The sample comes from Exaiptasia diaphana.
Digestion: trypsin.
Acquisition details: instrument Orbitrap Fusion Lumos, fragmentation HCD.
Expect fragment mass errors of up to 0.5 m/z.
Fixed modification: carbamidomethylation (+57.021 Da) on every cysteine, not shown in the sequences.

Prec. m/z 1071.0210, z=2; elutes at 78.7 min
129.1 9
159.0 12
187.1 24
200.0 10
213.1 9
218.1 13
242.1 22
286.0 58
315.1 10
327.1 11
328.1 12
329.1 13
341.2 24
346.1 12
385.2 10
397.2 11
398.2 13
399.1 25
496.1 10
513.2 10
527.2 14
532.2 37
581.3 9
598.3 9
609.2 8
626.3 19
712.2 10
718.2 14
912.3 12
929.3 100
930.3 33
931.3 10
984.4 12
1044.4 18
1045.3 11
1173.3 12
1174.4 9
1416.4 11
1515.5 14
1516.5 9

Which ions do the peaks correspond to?
129.1 is y1-18, 187.1 is b2, 200.0 is y2-18, 218.1 is y2, 286.0 is b3, 328.1 is y3-18, 329.1 is y3-17, 346.1 is y3, 399.1 is b4, 527.2 is b5, 532.2 is y4, 598.3 is a6, 609.2 is b6-17, 626.3 is b6, 718.2 is y5, 912.3 is y7-17, 929.3 is y7, 930.3 is y7 iso1, 1044.4 is y8, 1045.3 is y8 iso1, 1173.3 is y9, 1174.4 is y9 iso1, 1416.4 is y11, 1515.5 is y12, 1516.5 is y12 iso1

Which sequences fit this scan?
GEVLQVVDQEDPNWWQAK
Chance of being right: 0.99

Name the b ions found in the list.
b2, b3, b4, b5 and b6.

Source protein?
MAGUK p55 subfamily member 6-like (A0A913YR33), residues 258 to 275; number of other genes with the same peptide: 1.